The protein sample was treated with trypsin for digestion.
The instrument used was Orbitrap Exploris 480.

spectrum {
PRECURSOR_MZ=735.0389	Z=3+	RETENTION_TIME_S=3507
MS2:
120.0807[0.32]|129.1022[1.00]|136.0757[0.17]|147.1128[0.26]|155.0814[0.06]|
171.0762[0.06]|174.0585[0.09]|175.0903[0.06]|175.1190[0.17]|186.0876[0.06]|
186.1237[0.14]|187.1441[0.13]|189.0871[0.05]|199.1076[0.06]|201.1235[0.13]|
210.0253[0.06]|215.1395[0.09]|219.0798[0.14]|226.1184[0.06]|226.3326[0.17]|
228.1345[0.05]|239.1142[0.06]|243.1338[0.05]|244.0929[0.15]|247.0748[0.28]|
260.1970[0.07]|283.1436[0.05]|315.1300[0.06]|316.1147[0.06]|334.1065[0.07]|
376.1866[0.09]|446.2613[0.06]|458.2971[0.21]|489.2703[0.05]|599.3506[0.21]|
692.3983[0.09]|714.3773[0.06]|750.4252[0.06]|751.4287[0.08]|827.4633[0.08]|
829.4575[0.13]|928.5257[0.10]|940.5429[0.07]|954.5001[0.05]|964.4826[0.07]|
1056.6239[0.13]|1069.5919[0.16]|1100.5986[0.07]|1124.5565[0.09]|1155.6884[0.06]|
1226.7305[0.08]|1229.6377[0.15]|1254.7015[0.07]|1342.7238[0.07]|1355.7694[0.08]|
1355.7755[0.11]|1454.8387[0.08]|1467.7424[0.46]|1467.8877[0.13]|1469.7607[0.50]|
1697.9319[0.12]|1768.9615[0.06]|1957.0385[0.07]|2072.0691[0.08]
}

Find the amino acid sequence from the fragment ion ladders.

The precursor appears at m/z 735.0389 with charge 3+; its neutral mass is 2202.095 Da.

Start at 19.018 (water plus a proton) and follow the y series from the C-terminus:
y1 147.1128: +128.0950 = K
y2 260.1970: +113.0842 = L/I
y4 458.2971: +198.1001 = tentatively P + T, order unknown
y6 692.3983: +234.1012 = tentatively A + Y, or F + S, or H + P, order unknown
y7 829.4575: +137.0592 = H
y8 928.5257: +99.0682 = V
y9 1056.6239: +128.0982 = K
y10 1155.6884: +99.0645 = V
y11 1226.7305: +71.0421 = A
y12 1355.7694: +129.0389 = E
y13 1454.8387: +99.0693 = V
y15 1697.9319: +243.0932 = tentatively D + Q, or E + N, or G + W, order unknown
y16 1768.9615: +71.0296 = A
y18 1957.0385: +188.0770 = tentatively G + M, or S + T, order unknown
y19 2072.0691: +115.0306 = D
Remainder from the last y ion to MH+: 131.03 = M

b ions, from the N-terminus, starting at a proton (1.007):
b2 247.0748: +246.0675 = tentatively D + M, order unknown
b3 334.1065: +87.0317 = S

From b 334.1065, y 1768.9615 and the neutral mass: 101.04 = T

Partial sequence: MDSTA<243.0932>VEAVKVH<234.1012><198.1001>LK. L is written for L/I.

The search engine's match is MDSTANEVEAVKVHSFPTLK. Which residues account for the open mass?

The gap of 243.0932 is NE, calculated 243.086.
The gap of 234.1012 is SF, calculated 234.100.
The gap of 198.1001 is PT, calculated 198.100.
Its calculated mass is 2202.099 Da, and the precursor gives 2202.095.

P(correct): 99%
Peak annotations: [(120.0807, "imm(F)"), (129.1022, "y1-18"), (147.1128, "y1"), (219.0798, "a2"), (247.0748, "b2"), (260.1970, "y2"), (315.1300, "internal-ANE"), (334.1065, "b3"), (458.2971, "y4"), (692.3983, "y6"), (829.4575, "y7"), (928.5257, "y8"), (1056.6239, "y9"), (1155.6884, "y10"), (1226.7305, "y11"), (1355.7694, "y12"), (1454.8387, "y13"), (1697.9319, "y15"), (1768.9615, "y16"), (1957.0385, "y18"), (2072.0691, "y19")]